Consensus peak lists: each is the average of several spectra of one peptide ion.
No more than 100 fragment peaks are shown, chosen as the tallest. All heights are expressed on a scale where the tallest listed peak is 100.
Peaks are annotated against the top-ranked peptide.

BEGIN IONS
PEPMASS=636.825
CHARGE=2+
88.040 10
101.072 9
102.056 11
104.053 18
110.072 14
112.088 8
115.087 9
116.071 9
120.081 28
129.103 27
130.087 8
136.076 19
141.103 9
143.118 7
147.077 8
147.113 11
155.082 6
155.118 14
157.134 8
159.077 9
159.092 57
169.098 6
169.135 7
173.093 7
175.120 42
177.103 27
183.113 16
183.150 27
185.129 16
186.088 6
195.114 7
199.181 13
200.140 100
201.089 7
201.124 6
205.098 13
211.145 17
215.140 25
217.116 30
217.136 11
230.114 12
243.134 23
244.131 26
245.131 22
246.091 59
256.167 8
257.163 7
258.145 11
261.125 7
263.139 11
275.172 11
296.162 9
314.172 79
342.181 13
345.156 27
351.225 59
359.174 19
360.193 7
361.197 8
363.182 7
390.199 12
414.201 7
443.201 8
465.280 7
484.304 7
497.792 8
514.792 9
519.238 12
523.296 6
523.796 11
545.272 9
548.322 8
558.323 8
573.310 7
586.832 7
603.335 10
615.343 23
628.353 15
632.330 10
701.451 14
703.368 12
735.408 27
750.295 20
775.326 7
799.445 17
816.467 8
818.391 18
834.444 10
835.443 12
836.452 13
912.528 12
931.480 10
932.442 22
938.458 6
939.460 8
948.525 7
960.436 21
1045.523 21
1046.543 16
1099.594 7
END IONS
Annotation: 200.140 (a2), 314.172 (AIE internal), 129.103 (y1-H2O), 1045.523 (y9), 818.391 (y7), 1046.543 (y9 13C), 342.181 (b3), 519.238 (y4), 703.368 (y6), 390.199 (y3), 258.145 (y2-NH3), 147.113 (y1), 275.172 (y2), 102.056 (imm(E)), 931.480 (y8), 632.330 (y5), 88.040 (imm(D)), 101.072 (imm(Q)), 296.162 (AIE-H2O internal), 130.087 (y1-NH3), 257.163 (y2-H2O), 414.201 (NLDA internal)
Possible peptides:
- NINLDAIEDQK: high, 99%
Mods: none | Elemental formula: C53H89N15O21 | Matched intensity: 27% | Cleavages seen: 9 of 10 | Order not fixed by the main ion series: N1-I2

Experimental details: The origin of the sample is Escherichia coli. Ion dissociation was performed by HCD.